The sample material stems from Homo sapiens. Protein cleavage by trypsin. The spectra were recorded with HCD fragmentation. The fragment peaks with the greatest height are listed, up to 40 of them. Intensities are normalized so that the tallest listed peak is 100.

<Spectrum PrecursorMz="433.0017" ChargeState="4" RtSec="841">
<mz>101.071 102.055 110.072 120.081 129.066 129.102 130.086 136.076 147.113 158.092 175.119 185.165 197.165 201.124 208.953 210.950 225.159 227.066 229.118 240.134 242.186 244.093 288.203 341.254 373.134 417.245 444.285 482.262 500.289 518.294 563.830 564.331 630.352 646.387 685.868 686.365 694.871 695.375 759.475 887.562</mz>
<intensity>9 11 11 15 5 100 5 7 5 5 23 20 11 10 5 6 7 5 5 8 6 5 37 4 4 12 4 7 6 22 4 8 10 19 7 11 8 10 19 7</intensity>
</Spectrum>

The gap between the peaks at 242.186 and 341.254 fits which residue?
A residue mass of 99.068, that of valine (V), matches the observed gap of 99.068.

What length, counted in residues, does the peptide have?
14 amino acid residues.

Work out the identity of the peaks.
101.071 Imm-Q, 102.055 Imm-E, 158.092 y1-NH3, 175.119 y1, 201.124 int VE-CO, 225.159 b2-NH3, 229.118 int VE, 242.186 b2, 244.093 int DQ, 288.203 y2, 341.254 b3, 373.134 int EDQ, 417.245 y3, 444.285 y7^2+, 518.294 y4, 563.830 y9-H2O^2+, 630.352 y10^2+, 646.387 y5, 685.868 y11-H2O^2+, 686.365 y11-NH3^2+, 694.871 y11^2+, 695.375 b6-H2O, 759.475 y6, 887.562 y7

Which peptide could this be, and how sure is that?
KLVEDQEKLKTELR, almost certain, 99%

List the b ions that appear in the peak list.
b2 and b3.